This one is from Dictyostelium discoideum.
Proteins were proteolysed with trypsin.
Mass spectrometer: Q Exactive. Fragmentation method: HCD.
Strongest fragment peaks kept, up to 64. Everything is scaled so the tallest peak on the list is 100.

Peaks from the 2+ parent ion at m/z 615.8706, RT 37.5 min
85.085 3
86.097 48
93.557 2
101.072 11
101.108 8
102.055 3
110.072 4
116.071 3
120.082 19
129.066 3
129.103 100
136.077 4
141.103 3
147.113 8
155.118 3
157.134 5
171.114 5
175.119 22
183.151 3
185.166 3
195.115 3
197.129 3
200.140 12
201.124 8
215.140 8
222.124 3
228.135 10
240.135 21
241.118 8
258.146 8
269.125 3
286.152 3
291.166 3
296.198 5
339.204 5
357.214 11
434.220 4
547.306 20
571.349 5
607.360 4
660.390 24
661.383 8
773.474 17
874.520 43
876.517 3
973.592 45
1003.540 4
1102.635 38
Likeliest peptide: KEVTLILMQR
Certainty: 0.99
Theoretical neutral mass: 1229.7166 Da; Backbone bonds with an ion: 8 of 9; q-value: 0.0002; Stretches of unproven order: M8-Q9
Assignments: 86.097 is imm. L/I, 101.072 is imm. Q, 101.108 is a1, 102.055 is imm. E, 175.119 is y1, 197.129 is internal TL-H2O, 201.124 is internal VT, 215.140 is internal TL, 240.135 is b2-H2O, 241.118 is b2-NH3, 258.146 is b2, 286.152 is y2-NH3, 339.204 is b3-H2O, 357.214 is b3, 434.220 is y3, 547.306 is y4, 571.349 is b5, 607.360 is precursor-NH3^2, 660.390 is y5, 773.474 is y6, 874.520 is y7, 973.592 is y8, 1102.635 is y9